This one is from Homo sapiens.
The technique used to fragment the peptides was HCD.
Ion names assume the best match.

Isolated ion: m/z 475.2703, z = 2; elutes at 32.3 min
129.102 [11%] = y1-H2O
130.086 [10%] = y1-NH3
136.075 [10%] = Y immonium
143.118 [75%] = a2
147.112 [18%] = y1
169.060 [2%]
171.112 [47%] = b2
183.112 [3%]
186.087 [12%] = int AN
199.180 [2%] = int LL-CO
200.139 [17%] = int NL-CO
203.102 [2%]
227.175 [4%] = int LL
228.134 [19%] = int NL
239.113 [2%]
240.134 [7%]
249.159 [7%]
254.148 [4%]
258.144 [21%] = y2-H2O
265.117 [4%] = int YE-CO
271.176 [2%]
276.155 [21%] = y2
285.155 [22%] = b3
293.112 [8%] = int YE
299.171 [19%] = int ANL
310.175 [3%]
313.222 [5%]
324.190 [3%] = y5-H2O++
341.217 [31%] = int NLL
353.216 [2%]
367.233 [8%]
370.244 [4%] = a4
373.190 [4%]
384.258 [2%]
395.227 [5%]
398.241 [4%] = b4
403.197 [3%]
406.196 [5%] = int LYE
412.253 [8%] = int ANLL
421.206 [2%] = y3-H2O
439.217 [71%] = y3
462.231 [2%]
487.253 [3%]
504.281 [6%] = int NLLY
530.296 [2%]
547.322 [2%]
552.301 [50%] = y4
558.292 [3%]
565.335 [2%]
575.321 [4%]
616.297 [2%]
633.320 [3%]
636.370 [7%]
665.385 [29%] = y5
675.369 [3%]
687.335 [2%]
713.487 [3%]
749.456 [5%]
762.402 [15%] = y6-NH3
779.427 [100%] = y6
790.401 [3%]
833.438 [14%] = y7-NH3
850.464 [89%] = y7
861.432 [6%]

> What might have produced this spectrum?
VANLLYEK - firm, 99%

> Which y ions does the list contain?
y1, y2, y3, y4, y5, y6 and y7.

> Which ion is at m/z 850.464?
The m/z 850.464 peak is y7, meaning the last 7 residues (ANLLYEK), charge 1+.